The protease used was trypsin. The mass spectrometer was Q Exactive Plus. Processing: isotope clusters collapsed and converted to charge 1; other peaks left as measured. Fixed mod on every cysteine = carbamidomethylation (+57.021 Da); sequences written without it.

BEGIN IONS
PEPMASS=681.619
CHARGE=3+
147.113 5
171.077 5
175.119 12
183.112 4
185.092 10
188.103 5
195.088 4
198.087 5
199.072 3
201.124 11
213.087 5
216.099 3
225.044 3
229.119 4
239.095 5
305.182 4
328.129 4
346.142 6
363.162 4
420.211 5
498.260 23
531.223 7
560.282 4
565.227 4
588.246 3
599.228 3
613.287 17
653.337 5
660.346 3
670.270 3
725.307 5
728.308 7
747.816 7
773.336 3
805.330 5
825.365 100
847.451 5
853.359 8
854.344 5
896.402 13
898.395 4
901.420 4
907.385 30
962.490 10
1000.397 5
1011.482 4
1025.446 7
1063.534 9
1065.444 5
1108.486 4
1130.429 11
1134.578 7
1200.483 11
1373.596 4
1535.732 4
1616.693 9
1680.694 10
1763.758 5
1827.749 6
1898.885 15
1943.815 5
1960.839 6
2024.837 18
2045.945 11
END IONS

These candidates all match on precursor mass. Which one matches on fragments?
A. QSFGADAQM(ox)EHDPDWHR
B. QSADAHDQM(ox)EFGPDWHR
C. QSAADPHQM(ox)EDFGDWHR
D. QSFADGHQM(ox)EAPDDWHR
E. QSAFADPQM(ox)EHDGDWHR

D; QSFADGHQM(ox)EAPDDWHR. Matched b and y ions stand at 8 for A, 7 for B, 6 for C, 13 for D and 6 for E.

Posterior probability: 99%
Fragment ions:
y1 175.12
internal PD-CO 185.09
a2 188.10
internal GH 195.09
b2-H2O 198.09
b2-NH3 199.07
internal PD 213.09
b2 216.10
b3-NH3 346.14
b3 363.16
y3 498.26
b5-H2O 531.22
b10-H2O++ 565.23
b6-H2O 588.25
y4 613.29
b7-H2O 725.31
y5 728.31
y12++ 747.82
y13++ 805.33
y6 825.37
b8-H2O 853.36
b8-NH3 854.34
y7 896.40
b9-H2O 1000.40
y8 1025.45
y9-CH4SO 1108.49
b10-NH3 1130.43
b11-H2O 1200.48
y11-CH4SO 1373.60
y14-CH4SO 1616.69
y14 1680.69
y15-CH4SO 1763.76
y15 1827.75